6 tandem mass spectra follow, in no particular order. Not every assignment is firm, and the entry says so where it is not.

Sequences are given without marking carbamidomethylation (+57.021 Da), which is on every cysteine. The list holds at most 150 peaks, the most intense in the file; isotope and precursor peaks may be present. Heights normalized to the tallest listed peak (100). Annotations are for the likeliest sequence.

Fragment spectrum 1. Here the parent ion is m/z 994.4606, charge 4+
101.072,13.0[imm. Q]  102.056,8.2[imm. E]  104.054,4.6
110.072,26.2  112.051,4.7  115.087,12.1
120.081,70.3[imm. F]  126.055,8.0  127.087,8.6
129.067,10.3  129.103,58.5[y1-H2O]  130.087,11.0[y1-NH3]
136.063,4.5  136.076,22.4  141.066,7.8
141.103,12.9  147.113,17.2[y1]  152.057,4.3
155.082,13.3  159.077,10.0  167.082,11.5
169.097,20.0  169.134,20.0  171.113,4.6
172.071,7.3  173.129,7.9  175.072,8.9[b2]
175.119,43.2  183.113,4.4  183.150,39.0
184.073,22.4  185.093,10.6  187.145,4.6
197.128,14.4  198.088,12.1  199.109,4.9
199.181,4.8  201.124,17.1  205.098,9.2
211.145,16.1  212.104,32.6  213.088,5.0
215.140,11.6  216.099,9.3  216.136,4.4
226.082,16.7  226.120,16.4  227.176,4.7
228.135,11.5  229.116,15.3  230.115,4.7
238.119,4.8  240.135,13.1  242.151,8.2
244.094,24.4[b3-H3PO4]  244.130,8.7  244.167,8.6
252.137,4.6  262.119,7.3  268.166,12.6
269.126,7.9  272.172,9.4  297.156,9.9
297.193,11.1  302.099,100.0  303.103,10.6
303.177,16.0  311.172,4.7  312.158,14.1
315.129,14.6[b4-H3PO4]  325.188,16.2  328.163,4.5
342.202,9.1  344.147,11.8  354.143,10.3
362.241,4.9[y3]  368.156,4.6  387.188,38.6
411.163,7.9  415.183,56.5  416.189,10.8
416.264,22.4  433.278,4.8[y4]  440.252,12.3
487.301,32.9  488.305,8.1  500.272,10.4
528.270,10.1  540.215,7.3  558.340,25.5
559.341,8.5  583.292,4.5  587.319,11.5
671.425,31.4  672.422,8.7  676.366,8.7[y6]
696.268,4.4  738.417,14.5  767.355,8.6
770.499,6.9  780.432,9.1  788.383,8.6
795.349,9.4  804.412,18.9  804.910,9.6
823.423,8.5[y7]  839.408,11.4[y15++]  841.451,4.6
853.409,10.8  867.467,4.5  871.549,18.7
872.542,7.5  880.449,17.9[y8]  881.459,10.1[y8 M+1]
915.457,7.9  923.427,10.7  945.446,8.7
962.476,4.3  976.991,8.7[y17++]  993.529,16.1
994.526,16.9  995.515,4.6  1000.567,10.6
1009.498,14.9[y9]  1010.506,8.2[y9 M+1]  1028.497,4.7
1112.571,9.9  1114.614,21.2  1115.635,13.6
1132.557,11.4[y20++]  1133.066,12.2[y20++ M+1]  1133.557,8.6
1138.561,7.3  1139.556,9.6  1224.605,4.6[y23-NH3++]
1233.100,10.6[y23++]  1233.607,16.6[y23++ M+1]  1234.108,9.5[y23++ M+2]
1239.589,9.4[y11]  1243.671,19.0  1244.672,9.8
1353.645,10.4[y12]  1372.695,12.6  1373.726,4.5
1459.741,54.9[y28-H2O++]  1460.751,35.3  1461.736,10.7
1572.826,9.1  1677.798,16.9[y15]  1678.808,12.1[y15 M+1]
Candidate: SSS[+79.9663]AGGGGGNVQFGGPLGGSPVDKFPNLNTEEGFNEASKK, 0.55; or S[+79.9663]SSAGGGGGNVQFGGPLGGSPVDKFPNLNTEEGFNEASKK, 0.15; or SSSAGGGGGNVQFGGPLGGS[+79.9663]PVDKFPNLNTEEGFNEASKK, 0.10; or SS[+79.9663]SAGGGGGNVQFGGPLGGSPVDKFPNLNTEEGFNEASKK, 0.05

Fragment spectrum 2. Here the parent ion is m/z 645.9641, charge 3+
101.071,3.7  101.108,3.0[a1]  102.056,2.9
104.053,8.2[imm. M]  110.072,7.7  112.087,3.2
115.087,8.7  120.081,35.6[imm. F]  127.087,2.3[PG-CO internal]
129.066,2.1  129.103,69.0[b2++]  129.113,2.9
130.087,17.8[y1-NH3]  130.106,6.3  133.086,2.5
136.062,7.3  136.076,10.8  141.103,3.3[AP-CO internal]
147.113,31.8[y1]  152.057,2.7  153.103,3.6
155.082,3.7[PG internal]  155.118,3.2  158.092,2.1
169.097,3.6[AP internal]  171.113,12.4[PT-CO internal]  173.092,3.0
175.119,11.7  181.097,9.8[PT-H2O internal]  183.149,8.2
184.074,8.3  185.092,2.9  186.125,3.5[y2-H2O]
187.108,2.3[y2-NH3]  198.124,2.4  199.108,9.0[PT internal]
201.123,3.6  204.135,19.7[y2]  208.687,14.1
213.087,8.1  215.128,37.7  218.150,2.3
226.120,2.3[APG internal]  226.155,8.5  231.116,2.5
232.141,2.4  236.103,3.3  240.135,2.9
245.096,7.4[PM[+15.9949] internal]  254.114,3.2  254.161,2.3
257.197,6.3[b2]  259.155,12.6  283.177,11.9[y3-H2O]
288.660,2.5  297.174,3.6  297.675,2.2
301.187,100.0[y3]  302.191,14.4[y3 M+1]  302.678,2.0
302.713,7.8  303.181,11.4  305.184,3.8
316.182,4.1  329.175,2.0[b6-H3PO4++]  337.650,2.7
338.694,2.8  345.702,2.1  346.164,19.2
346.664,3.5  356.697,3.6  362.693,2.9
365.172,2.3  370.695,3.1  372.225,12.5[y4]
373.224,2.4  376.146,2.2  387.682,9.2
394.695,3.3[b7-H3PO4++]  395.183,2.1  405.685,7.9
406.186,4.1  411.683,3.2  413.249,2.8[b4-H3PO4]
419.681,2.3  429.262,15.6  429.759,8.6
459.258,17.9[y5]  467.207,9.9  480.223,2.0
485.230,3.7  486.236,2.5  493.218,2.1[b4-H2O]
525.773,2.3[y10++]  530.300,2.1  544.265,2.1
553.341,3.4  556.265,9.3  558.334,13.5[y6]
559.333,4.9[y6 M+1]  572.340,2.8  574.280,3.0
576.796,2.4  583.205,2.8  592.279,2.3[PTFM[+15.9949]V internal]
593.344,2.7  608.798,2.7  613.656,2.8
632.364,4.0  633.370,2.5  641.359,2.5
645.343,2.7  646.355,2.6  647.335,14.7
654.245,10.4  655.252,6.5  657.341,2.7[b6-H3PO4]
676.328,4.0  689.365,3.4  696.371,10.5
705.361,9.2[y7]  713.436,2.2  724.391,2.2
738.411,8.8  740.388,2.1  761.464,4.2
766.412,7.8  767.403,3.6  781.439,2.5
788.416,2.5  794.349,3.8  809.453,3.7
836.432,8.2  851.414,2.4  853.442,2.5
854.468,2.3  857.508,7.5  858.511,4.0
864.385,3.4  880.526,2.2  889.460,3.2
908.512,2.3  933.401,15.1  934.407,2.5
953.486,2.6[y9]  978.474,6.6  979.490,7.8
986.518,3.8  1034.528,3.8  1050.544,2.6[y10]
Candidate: KKSS[+79.9663]PM[+15.9949]MPTFM[+15.9949]VSAPGK, 0.60; or KKS[+79.9663]SPM[+15.9949]MPTFM[+15.9949]VSAPGK, 0.25; or KKS[+79.9663]SPM[+15.9949]M[+15.9949]PTFMVSAPGK, 0.10; or KKS[+79.9663]SPMM[+15.9949]PTFM[+15.9949]VSAPGK, 0.05

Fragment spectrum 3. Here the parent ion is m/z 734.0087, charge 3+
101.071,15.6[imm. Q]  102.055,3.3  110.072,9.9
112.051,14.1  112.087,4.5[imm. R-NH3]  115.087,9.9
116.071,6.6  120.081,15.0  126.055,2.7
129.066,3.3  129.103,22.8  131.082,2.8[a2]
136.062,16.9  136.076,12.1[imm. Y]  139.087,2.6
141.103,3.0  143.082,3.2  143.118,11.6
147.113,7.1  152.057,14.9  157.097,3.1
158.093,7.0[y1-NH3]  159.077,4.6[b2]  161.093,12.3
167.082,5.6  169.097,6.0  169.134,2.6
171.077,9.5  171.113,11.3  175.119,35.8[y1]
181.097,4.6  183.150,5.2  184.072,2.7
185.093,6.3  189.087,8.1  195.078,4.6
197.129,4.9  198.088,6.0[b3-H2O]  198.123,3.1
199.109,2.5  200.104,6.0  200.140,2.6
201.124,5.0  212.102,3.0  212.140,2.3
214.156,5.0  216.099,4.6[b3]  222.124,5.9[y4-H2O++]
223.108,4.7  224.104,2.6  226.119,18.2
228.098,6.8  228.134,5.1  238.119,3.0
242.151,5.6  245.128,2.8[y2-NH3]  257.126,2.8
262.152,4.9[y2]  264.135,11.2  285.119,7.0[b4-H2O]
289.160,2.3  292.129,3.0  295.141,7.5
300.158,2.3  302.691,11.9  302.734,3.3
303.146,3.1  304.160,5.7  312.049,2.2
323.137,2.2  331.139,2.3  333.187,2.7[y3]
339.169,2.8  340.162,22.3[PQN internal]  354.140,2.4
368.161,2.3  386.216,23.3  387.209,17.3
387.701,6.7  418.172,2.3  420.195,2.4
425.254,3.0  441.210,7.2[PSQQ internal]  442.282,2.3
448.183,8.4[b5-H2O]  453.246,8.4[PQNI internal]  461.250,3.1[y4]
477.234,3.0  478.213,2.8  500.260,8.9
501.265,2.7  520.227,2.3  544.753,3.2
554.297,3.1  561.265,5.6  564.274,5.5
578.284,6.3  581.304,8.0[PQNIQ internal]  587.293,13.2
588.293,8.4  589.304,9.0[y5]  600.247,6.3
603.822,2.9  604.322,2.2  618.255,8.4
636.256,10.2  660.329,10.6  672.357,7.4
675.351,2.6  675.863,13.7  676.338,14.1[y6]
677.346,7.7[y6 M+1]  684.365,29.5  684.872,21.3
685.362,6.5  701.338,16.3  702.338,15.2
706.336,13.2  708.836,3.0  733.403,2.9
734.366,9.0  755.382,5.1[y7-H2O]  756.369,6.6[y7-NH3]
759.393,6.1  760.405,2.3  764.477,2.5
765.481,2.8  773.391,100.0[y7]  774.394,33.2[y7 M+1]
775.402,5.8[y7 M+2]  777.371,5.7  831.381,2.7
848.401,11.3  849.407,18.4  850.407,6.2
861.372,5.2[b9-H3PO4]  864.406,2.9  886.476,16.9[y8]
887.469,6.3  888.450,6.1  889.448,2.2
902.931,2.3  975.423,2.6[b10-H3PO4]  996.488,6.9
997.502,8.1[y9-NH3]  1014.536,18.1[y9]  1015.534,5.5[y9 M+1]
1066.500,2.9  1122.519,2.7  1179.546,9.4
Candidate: ASGSYST[+79.9663]PQNIQIPSQQASR, 0.60; or ASGSYS[+79.9663]TPQNIQIPSQQASR, 0.25; or ASGS[+79.9663]YSTPQNIQIPSQQASR, 0.15

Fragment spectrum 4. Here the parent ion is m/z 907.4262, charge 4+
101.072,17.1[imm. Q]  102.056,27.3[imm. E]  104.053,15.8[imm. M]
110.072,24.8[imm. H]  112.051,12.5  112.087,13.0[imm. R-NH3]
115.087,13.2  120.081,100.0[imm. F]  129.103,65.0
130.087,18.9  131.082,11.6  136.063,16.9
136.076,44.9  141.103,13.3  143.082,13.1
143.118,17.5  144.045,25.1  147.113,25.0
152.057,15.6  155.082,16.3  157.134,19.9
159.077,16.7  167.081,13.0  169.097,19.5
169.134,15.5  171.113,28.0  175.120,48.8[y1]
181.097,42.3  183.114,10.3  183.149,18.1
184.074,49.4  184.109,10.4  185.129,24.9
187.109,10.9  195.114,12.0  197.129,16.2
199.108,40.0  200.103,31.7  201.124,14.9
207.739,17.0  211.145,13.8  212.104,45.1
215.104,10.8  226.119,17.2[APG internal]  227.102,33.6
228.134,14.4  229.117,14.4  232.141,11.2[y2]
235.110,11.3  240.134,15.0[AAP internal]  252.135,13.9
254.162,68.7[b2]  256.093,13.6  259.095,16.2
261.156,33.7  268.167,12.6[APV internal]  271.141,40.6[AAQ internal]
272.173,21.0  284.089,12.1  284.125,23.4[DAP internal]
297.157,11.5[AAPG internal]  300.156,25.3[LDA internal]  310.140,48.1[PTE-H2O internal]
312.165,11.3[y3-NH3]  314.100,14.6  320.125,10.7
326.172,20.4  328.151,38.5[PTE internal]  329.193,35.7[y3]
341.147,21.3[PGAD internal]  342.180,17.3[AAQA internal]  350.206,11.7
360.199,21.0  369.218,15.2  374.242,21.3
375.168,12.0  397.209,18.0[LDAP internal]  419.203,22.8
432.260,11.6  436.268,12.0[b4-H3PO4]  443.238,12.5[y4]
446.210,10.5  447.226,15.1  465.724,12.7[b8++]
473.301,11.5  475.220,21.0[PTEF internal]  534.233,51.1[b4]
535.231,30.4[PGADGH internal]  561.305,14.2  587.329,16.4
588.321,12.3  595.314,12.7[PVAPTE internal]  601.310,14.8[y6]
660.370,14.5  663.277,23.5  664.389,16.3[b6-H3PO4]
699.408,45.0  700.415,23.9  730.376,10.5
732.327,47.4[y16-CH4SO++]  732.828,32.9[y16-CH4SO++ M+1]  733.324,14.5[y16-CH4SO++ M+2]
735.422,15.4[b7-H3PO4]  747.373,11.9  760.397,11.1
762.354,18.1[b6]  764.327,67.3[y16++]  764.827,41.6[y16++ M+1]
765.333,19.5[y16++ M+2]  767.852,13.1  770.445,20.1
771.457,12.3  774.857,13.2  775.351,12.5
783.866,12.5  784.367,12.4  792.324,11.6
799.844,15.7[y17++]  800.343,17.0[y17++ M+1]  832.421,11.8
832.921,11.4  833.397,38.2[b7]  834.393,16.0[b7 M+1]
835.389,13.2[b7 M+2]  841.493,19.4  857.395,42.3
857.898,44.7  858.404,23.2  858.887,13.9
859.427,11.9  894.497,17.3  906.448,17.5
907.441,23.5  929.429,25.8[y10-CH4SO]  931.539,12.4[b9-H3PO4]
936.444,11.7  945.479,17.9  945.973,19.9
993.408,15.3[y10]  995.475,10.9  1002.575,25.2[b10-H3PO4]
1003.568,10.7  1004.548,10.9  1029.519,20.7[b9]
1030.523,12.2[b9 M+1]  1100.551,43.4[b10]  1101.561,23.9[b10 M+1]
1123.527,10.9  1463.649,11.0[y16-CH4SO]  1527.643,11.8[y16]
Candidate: RPS[+79.9663]ILDAPVAPTEFLAAQAAPGADGHGM[+15.9949]GMSANPGR, 0.55; or RPS[+79.9663]ILDAPVAPTEFLAAQAAPGADGHGMGM[+15.9949]SANPGR, 0.35

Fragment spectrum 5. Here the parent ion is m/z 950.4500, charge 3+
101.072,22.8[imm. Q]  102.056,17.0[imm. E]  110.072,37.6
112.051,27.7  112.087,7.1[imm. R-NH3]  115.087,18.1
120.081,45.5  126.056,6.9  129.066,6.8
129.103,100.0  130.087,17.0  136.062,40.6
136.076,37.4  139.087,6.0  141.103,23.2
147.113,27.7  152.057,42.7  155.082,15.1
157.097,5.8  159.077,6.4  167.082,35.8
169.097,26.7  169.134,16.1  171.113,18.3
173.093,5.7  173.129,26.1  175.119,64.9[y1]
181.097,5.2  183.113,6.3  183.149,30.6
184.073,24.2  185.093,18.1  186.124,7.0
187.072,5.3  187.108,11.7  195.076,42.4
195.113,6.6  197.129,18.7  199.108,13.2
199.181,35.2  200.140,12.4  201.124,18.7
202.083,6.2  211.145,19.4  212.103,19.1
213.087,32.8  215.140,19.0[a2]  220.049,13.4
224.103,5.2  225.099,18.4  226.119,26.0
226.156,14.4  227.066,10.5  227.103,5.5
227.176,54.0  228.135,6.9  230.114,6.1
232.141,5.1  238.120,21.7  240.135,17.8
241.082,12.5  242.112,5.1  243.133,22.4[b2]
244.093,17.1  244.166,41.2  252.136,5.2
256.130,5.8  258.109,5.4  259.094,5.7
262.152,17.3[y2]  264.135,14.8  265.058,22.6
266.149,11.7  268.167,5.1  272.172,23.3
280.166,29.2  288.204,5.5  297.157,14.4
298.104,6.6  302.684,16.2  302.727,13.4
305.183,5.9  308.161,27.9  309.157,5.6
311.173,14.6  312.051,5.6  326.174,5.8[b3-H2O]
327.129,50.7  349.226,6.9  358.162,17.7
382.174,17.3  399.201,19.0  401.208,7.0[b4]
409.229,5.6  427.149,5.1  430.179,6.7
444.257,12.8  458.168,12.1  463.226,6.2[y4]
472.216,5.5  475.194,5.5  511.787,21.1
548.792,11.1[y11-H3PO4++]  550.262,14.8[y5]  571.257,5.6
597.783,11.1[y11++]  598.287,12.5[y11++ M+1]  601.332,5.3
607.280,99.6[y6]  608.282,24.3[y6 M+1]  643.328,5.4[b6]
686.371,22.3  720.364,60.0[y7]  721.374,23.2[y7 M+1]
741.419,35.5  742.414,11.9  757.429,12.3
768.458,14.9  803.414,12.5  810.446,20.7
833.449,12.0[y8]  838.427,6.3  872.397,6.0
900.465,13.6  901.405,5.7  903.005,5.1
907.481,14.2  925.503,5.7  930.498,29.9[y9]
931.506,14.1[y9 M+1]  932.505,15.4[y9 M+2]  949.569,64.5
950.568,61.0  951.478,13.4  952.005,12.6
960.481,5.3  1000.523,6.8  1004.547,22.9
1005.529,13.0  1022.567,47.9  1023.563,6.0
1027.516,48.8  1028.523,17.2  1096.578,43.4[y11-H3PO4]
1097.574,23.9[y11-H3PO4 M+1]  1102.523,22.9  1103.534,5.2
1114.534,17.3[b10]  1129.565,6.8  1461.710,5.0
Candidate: LETGLEEDQVIIEDAPS[+79.9663]PIIGSSNSR, 0.90
Monoisotopic mass: 2848.3379 Da
Explained intensity: 22%
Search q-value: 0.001

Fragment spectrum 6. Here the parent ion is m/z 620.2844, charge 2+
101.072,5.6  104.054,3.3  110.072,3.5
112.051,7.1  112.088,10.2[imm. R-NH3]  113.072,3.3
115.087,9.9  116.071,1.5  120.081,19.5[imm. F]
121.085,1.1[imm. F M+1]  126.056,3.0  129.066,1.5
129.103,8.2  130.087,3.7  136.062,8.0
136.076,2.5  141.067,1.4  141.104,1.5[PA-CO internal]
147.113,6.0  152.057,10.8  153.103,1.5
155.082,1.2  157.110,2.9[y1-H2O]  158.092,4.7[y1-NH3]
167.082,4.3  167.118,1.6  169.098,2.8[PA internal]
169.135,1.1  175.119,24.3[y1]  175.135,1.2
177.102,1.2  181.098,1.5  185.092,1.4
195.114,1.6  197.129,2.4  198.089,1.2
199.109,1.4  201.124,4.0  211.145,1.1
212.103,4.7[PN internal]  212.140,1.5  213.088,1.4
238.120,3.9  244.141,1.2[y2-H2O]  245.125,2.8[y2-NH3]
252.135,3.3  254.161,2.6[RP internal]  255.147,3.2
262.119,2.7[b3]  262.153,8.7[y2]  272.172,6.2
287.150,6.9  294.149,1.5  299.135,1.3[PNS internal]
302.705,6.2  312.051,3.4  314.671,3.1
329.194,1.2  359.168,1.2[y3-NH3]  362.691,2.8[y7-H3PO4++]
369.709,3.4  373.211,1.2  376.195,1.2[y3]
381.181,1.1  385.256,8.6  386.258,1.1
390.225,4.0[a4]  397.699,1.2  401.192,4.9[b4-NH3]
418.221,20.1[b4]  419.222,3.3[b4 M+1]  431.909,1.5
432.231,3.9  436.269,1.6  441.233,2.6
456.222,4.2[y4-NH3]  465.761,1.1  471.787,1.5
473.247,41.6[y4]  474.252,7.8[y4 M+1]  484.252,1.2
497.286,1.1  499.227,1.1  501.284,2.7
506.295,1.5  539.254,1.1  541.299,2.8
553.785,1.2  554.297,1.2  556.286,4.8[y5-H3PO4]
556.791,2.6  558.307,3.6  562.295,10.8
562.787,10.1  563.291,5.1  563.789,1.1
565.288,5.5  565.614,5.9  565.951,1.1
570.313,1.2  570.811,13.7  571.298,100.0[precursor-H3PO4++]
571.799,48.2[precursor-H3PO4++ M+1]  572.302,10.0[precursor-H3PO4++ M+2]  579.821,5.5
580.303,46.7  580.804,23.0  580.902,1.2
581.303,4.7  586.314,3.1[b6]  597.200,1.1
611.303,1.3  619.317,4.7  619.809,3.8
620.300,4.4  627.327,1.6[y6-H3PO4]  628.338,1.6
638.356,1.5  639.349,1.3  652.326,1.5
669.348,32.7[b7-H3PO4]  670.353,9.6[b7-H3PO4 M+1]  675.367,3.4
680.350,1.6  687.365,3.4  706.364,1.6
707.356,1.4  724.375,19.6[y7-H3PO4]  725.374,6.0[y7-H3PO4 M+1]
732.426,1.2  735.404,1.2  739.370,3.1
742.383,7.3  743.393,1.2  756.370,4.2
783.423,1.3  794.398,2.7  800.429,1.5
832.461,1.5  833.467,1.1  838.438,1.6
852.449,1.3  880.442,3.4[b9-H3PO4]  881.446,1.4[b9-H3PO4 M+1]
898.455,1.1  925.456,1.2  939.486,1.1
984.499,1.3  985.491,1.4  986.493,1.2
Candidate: GGFRPAT[+79.9663]PNSR, 0.99
Monoisotopic mass: 1238.5557 Da
Explained intensity: 51%
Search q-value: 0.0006

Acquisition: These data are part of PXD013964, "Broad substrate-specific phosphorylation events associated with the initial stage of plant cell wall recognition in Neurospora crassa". The specimen is from Neurospora crassa. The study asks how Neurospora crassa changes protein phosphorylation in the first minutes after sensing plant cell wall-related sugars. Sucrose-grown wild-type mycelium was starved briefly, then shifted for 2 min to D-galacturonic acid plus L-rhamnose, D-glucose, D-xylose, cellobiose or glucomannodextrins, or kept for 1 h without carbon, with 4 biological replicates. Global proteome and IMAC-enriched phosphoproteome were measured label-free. Cleavage enzyme: trypsin. Instrument = Q Exactive.